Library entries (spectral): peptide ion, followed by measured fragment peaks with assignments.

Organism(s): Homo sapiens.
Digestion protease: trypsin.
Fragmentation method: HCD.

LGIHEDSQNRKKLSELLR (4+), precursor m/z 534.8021
pic 1738.184 / 28
pic 1251.074 / 24
pic 1046.876 / 24
pic 867.462 / 62
pic 858.966 / 35 [y14++ M+1]
pic 858.468 / 24 [y14++]
pic 842.508 / 29
pic 736.943 / 30 [y12++ M+1]
pic 736.438 / 28 [y12++]
pic 730.448 / 28 [y6+]
pic 722.681 / 31
pic 704.382 / 27 [b12++ M+1]
pic 703.878 / 24 [b12++]
pic 675.038 / 70 [y17+++]
pic 661.317 / 25
pic 658.029 / 23
pic 657.331 / 65
pic 618.339 / 299 [y15+++]
pic 617.360 / 154 [y5+]
pic 614.395 / 31
pic 612.661 / 80
pic 612.336 / 31
pic 572.651 / 81 [y14+++]
pic 566.650 / 66
pic 530.549 / 61 [p-NH3++++]
pic 530.313 / 30
pic 506.780 / 39 [y17++++ M+1]
pic 506.531 / 78 [y17++++]
pic 492.526 / 23
pic 491.294 / 94 [y12+++]
pic 482.281 / 88
pic 478.303 / 25
pic 464.256 / 236 [y15++++ M+1]
pic 464.005 / 245 [y15++++]
pic 460.002 / 36
pic 459.754 / 59
pic 436.231 / 36
pic 434.238 / 119
pic 421.257 / 34 [b4+]
pic 412.885 / 36
pic 401.288 / 60 [y3+]
pic 308.172 / 23 [int(GIH)]
pic 288.203 / 31 [y2+]
pic 267.109 / 59 [int(HE)]
pic 251.148 / 24 [int(IH)]
pic 249.098 / 22 [int(HE-H2O)]
pic 227.175 / 85 [int(LL)]
pic 211.145 / 39
pic 201.123 / 34 [int(LS)]
pic 199.180 / 148 [int(LL-CO)]
pic 183.149 / 115
pic 175.118 / 124 [y1+]
pic 173.129 / 132 [int(LS-CO)]
pic 171.113 / 67 [b2+]
pic 143.118 / 137 [a2+]
pic 129.102 / 65
pic 110.072 / 370 [immonium H]
pic 86.097 / 1000 [immonium L/I]
pic 84.081 / 67 [immonium K-NH3]
pic 84.045 / 26 [immonium E-H2O]
pic 80.336 / 26
pic 72.082 / 33
pic 70.066 / 177
pic 60.045 / 24 [immonium S]
How sure: 99%